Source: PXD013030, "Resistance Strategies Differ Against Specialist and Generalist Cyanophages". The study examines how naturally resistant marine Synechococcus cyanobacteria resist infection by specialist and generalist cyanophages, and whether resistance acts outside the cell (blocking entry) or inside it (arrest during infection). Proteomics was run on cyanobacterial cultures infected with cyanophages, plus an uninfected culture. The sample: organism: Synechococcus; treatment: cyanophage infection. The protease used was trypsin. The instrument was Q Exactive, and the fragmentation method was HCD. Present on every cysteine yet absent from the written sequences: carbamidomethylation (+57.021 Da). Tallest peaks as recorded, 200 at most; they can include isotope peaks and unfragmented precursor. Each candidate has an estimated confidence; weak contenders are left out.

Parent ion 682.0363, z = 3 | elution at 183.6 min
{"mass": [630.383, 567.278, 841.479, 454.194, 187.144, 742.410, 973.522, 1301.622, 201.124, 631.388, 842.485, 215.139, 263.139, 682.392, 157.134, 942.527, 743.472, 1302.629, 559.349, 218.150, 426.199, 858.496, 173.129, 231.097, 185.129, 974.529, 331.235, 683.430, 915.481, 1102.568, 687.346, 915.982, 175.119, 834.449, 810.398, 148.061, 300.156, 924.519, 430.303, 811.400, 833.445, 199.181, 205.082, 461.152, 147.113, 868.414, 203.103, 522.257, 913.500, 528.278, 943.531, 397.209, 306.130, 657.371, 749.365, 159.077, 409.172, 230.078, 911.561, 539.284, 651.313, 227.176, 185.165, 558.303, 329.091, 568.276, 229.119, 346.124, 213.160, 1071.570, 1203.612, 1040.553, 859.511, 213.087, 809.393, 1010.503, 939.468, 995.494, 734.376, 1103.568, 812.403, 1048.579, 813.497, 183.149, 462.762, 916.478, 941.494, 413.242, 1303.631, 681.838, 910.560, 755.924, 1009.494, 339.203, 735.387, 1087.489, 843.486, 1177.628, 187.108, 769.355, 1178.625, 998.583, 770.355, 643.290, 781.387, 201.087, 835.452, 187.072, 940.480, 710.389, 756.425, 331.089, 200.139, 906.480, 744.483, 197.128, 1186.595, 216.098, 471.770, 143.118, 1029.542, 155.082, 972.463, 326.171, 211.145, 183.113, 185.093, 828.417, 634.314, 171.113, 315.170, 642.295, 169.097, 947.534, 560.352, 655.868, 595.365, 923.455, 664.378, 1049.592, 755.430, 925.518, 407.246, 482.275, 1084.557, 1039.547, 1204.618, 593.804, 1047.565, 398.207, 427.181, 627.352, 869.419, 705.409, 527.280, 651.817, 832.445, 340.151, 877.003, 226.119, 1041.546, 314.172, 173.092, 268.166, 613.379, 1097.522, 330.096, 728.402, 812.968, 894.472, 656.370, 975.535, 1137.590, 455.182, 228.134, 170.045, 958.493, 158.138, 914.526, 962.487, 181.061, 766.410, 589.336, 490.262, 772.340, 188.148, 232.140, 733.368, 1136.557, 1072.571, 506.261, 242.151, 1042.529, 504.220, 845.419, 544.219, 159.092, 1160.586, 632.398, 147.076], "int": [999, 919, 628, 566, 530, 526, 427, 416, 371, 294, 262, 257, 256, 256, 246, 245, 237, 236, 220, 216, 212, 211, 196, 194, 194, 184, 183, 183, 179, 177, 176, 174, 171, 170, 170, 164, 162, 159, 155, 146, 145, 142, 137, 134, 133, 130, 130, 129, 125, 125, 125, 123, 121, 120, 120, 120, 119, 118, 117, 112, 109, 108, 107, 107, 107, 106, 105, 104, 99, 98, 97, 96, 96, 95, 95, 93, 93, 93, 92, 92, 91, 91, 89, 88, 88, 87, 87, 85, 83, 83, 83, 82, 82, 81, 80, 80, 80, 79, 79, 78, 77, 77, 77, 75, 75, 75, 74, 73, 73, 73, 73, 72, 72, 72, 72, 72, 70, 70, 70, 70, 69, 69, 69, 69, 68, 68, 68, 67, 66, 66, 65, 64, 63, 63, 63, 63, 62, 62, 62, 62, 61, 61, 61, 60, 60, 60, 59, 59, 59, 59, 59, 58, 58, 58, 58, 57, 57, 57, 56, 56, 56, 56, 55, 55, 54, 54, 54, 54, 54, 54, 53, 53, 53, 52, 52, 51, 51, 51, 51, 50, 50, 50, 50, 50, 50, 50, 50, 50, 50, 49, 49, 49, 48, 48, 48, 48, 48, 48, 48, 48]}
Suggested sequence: TLLREEVTEDDIAEVIAK
Assignment confidence: 99%
Other possibilities: none found
PTMs: none | Molecular formula: C88H150N22O33 | Monoisotopic mass: 2043.0736 Da | Precursor error: +6.6 ppm | Explained intensity: 49% | Bond coverage: 13 of 17 | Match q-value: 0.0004
Fragment matches: 147.113: y1, 218.150: y2, 331.235: y3, 430.303: y4, 559.349: y5, 630.383: y6, 743.472: y7, 858.496: y8, 973.522: y9, 1102.568: y10, 1203.612: y11, 915.481: y16 2+, 215.139: b2, 742.410: b6, 841.479: b7, 942.527: b8, 471.770: b8 2+, 1071.570: b9, 1186.595: b10, 593.804: b10 2+, 1301.622: b11, 651.313: b11 2+, 200.139: y2-H2O, 201.124: y2-NH3, 1084.557: y10-H2O, 906.480: y16-H2O 2+, 197.128: b2-H2O, 924.519: b8-H2O, 462.762: b8-H2O 2+, 527.280: b9-H2O 2+, 734.376: b13-H2O 2+, 187.144: a2, 914.526: a8, 157.134: int IA-CO, 173.092: int AE-CO, 185.129: int IA, 185.165: int VI-CO, 199.181: int LL-CO, 201.087: int AE, 203.103: int TE-CO, 213.087: int TE-H2O, 213.160: int VI, 227.176: int LL, 229.119: int EV, 231.097: int TE, 300.156: int DIA, 314.172: int IAE, 346.124: int TED, 413.242: int IAEV, 461.152: int TEDD, 528.278: int LREE, 158.138: int IA-CO 13C, 188.148: a2 13C, 560.352: y5 13C, 631.388: y6 13C, 651.817: b11 2+ 13C, 842.485: b7 13C, 843.486: b7 13C2, 915.982: y16 2+ 13C, 916.478: y16 2+ 13C2, 925.518: b8-H2O 13C, 943.531: b8 13C, 974.529: y9 13C, 975.535: y9 13C2, 1072.571: b9 13C, 1103.568: y10 13C, 1204.618: y11 13C, 1302.629: b11 13C, 1303.631: b11 13C2